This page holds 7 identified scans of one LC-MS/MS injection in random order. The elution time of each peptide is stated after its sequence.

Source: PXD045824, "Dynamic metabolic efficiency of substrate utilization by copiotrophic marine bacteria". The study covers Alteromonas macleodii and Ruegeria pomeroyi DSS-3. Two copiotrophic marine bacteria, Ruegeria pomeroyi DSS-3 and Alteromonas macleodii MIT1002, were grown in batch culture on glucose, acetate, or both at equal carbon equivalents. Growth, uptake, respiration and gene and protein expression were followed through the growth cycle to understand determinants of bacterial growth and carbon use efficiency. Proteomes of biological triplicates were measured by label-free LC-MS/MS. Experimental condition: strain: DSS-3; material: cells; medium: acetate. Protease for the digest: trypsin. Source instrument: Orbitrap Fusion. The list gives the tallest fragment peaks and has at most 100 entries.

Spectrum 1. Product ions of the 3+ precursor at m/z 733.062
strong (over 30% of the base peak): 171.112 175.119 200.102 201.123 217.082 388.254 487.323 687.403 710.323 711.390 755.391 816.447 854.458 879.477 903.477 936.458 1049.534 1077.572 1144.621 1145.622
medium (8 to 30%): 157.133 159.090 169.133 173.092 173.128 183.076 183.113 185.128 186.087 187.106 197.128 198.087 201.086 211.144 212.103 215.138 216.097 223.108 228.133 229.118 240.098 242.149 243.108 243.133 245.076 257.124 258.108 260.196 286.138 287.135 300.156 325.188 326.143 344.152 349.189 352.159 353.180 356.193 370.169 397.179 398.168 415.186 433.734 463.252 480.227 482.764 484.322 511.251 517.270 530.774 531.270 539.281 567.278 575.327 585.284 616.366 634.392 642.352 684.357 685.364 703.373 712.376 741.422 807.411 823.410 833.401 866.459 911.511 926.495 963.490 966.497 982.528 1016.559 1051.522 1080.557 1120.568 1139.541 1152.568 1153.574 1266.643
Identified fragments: y2 +LK = 260.196 | y4 +GA = 388.254 | y5 +V = 487.323 | y6 +E = 616.366 | y7 +A = 687.403 | y8 +E = 816.447 | y9 +S = 903.477 | y10 +L = 1016.559 | y12 +GA = 1144.621 | b2 +VA = 171.112 | b3 +E = 300.156 | b6 +GLD = 585.284 | b7 +V = 684.357 | b8 +A = 755.391 | b9 +V = 854.458 | b6-18 = 567.278 | int(VGA) = 228.133 | int(AEG-18) = 240.098 | int(AVA) = 242.149 | int(AQG) = 257.124 | int(AEG) = 258.108 | int(GLD) = 286.138 | int(VAQG) = 356.193 | y12 iso1 = 1145.622
Suggested sequence: VAEGLDVAVAQGALSEAEVGALK (high, 99%)
Likely interfering peptide: AGNTALEEVVMAMK [z=2] - b3 = 243.108 | y3 = 349.189 | y4 = 480.227 | y7 = 807.411 | y8 = 936.458 | y9 = 1049.534 | y10 = 1120.568
Elution time: 118.8 minutes

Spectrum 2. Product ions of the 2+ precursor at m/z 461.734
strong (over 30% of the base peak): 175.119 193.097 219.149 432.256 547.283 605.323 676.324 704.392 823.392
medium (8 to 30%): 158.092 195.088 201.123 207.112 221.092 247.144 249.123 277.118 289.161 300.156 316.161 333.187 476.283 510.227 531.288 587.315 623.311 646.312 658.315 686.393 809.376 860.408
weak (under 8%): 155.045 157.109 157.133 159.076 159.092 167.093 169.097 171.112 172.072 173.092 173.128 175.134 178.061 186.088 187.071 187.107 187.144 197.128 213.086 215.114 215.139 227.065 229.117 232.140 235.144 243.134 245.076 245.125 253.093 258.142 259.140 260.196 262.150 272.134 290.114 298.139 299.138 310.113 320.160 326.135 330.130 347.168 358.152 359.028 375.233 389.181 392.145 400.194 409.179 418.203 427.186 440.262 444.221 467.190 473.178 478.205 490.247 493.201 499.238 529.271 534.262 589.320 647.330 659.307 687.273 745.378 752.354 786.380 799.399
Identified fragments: y1 +R = 175.119 | y2 +G = 232.140 | y3 +T = 333.187 | y4 +V = 432.256 | y5 +D = 547.283 | y6 +E = 676.324 | y7 +F = 823.392 | b2 +VF = 247.144 | y1-18 = 157.109 | y1-17 = 158.092 | y2-17 = 215.114 | y3-17 = 316.161 | y5-18 = 529.271 | y6-18 = 658.315 | a2 = 219.149 | int(TG) = 159.076 | int(VT-28) = 173.128 | int(VT) = 201.123 | int(ED-18) = 227.065 | int(ED) = 245.076 | int(FE-28) = 249.123 | int(VTG) = 258.142 | int(FE) = 277.118 | int(FED) = 392.145
Suggested sequence: VFEDVTGR (high, 99%)
Likely interfering peptide: LGELYGDR [z=2] - b2 = 171.112 | b3 = 300.156 | y3 = 347.168 | y4 = 510.227 | y5 = 623.311 | y6 = 752.354 | y7 = 809.376
Elution time: 56.7 minutes

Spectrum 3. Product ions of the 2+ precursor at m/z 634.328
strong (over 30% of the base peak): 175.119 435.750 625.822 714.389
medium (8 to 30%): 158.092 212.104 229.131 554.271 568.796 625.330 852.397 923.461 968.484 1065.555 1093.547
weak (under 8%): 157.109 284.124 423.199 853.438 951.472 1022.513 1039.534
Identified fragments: y1 +R = 175.119 | y7 = 714.389 | y8(2+) +R = 435.750 | b3 +GGP = 212.104 | b6 +ADR = 554.271 | b9 +PSN = 852.397 | b10 +V = 951.472 | b11 +A = 1022.513 | b12 +A = 1093.547 | y1-18 = 157.109 | y1-17 = 158.092 | y2-17 = 229.131 | y9-17 = 968.484 | y10-17 = 1039.534 | y11-17(2+) = 568.796 | precursor-18(2+) = 625.330 | precursor-17(2+) = 625.822 | int(PAD) = 284.124
Suggested sequence: GGPADRPSNVAAR (high, 99%)
Elution time: 33.1 minutes

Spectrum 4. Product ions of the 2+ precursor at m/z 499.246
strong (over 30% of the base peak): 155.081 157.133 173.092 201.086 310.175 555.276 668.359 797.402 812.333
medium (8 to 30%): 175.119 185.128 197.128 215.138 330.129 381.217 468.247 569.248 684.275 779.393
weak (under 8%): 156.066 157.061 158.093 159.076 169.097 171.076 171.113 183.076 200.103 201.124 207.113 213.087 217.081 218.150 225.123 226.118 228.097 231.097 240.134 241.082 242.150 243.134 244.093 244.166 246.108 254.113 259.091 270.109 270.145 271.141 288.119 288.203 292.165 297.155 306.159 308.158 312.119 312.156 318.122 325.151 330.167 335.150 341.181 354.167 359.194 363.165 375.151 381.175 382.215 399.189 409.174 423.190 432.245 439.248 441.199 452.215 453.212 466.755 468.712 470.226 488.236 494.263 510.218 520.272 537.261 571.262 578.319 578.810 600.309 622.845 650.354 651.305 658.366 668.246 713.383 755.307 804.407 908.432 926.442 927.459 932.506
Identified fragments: y2 +YK = 310.175 | y4 +SA = 468.247 | y5 +S = 555.276 | y6 +L = 668.359 | y7 +E = 797.402 | y8 +E = 926.442 | b2 +AE = 201.086 | b3 +E = 330.129 | y2-18 = 292.165 | y5-18 = 537.261 | y6-18 = 650.354 | y7-18 = 779.393 | y8-18 = 908.432 | b2-18 = 183.076 | b3-18 = 312.119 | a2 = 173.092 | int(SA) = 159.076 | int(LS) = 201.124 | int(EL-28) = 215.138 | int(EL-18) = 225.123 | int(SSA-18) = 228.097 | int(EE-28) = 231.097 | int(EE-18) = 241.082 | int(EL) = 243.134 | int(SSA) = 246.108 | int(EE) = 259.091 | int(ELS-18) = 312.156 | int(ELS) = 330.167 | int(LSSA) = 359.194 | int(SSAY) = 409.174
Suggested sequence: AEELSSAYK (high, 99%)
Elution time: 47.0 minutes

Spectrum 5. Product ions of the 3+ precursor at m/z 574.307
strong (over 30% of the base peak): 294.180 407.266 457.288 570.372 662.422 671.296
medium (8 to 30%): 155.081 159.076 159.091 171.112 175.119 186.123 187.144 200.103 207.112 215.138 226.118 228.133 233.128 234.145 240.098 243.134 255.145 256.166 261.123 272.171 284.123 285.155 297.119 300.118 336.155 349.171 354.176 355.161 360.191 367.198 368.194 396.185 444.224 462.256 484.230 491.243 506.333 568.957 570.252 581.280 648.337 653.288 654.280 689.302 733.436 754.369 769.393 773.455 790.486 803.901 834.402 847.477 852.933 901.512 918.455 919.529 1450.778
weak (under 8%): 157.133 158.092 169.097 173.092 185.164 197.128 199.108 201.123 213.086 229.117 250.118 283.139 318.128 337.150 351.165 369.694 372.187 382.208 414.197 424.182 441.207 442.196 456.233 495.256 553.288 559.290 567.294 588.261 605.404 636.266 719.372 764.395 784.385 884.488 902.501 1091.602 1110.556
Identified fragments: y2 +FK = 294.180 | y3 +L = 407.266 | y4 +V = 506.333 | y5 +V = 605.404 | y6 +G = 662.422 | y7 +Q = 790.486 | y8 +E = 919.529 | b2 +QA = 200.103 | b4 +TA = 372.187 | b6 +SE = 588.261 | b7 +T = 689.302 | y7-17 = 773.455 | y8-18 = 901.512 | y8-17 = 902.501 | b3-18 = 283.139 | b3-17 = 284.123 | b4-18 = 354.176 | b4-17 = 355.161 | b5-18 = 441.207 | b5-17 = 442.196 | b6-18 = 570.252 | b7-18 = 671.296 | b8-18 = 784.385 | int(GVV) = 256.166 | int(QGV) = 285.155 | int(SET-18) = 300.118 | int(SET) = 318.128 | int(EQGV) = 414.197
Suggested sequence: QATASETIEQGVVLFK (high, 99%)
Likely interfering peptide: QSALKDQLDAWIDSK [z=3] - y2 = 234.145 | y3 = 349.171 | y4 = 462.256 | y5 = 648.337 | y6 = 719.372 | y7 = 834.402 | b8 = 884.488
Elution time: 105.3 minutes

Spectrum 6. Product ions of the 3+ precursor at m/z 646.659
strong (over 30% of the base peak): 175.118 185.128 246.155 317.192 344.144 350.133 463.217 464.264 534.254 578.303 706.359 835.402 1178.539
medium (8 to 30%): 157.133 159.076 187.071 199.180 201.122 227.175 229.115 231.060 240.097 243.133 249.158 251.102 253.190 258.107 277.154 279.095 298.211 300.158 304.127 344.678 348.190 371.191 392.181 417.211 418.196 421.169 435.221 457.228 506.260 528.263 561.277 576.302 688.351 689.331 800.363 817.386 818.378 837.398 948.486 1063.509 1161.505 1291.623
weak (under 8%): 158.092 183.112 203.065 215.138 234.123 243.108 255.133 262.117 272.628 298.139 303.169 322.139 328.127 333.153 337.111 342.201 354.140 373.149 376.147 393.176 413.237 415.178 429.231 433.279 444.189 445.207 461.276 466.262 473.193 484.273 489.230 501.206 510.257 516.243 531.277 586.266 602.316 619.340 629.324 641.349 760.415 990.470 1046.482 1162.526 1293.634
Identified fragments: y1 +R = 175.118 | y2 +A = 246.155 | y3 +A = 317.192 | y4 +F = 464.264 | y5 +N = 578.303 | y6 +Q = 706.359 | y7 +E = 835.402 | y8 +L = 948.486 | y9 +D = 1063.509 | y10 +D = 1178.539 | y11 +L = 1291.623 | b2 +AD = 187.071 | b3 +Y = 350.133 | b4 +L = 463.217 | b5 +A = 534.254 | b7 +LL = 760.415 | b9 +DD = 990.470 | y1-17 = 158.092 | y5-17 = 561.277 | y6-17 = 689.331 | y7-18 = 817.386 | y7-17 = 818.378 | y9-17 = 1046.482 | y10-17 = 1161.505 | b4-18 = 445.207 | b5-18 = 516.243 | b6-18 = 629.324 | a2 = 159.076 | a3 = 322.139 | a4 = 435.221 | a5 = 506.260 | int(LA-28) = 157.133 | int(LA) = 185.128 | int(LL-28) = 199.180 | int(DD-28) = 203.065 | int(LE-28) = 215.138 | int(LL) = 227.175 | int(DD) = 231.060 | int(NF-28) = 234.123 | int(EQ-18) = 240.097 | int(QN) = 243.108 | int(LE) = 243.133 | int(YL-28) = 249.158 | int(DY-28) = 251.102 | int(EQ) = 258.107 | int(NF) = 262.117 | int(YL) = 277.154 | int(DY) = 279.095 | int(LAL) = 298.211 | int(NFA) = 333.153 | int(LLD) = 342.201 | int(LDD) = 344.144 | int(YLA) = 348.190 | int(LEQ) = 371.191 | int(DYL) = 392.181 | int(ALLD) = 413.237 | int(LLDD) = 457.228 | int(YLAL) = 461.276
Suggested sequence: ADYLALLDDLEQNFAAR (high, 99%)
Elution time: 144.1 minutes

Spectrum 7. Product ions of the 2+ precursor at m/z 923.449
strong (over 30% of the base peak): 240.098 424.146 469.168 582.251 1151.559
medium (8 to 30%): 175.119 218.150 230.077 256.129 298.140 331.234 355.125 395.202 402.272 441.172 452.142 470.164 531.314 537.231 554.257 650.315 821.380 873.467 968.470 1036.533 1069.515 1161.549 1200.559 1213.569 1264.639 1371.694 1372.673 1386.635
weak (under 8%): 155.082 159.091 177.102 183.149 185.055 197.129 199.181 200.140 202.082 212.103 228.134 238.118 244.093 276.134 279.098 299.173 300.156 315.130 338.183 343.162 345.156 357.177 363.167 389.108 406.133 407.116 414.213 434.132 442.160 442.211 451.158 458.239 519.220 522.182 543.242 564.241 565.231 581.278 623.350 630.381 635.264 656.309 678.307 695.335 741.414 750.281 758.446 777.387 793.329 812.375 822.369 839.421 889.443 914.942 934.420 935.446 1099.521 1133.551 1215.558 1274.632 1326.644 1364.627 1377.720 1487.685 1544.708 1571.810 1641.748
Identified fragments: y2 +AK = 218.150 | y3 +L = 331.234 | y4 +A = 402.272 | y5 +E = 531.314 | y6 +V = 630.381 | y7 +Q = 758.446 | y8 +D = 873.467 | y9 +Y = 1036.533 | y10 +D = 1151.559 | y11 +L = 1264.639 | y12 +L = 1377.720 | b2 +[-17.0265]-QQ = 240.098 | b3 +D = 355.125 | b4 +N = 469.168 | b5 +L = 582.251 | b6 +L = 695.335 | y2-18 = 200.140 | y7-17 = 741.414 | y10-18 = 1133.551 | b4-18 = 451.158 | b4-17 = 452.142 | b5-18 = 564.241 | b5-17 = 565.231 | b6-17 = 678.307 | b7-17 = 793.329 | a2 = 212.103 | a4 = 441.172 | a5 = 554.257 | int(DN-28) = 202.082 | int(NL) = 228.134 | int(DN) = 230.077 | int(QD) = 244.093 | int(DY) = 279.098 | int(VEA) = 300.156 | int(DNL) = 343.162 | int(QVE) = 357.177 | int(DYDQ) = 522.182
Suggested sequence: [-17.0265]-QQDNLLDYDQVEALAK (high, 99%)
Likely interfering peptide: GFPGTWMTESESVVYR [z=2] - y1 = 175.119 | y2 = 338.183 | y5 = 623.350 | y7 = 839.421 | y8 = 968.470 | y9 = 1069.515 | y10 = 1200.559 | y11 = 1386.635 | y12 = 1487.685 | y13 = 1544.708 | y14 = 1641.748
Elution time: 113.9 minutes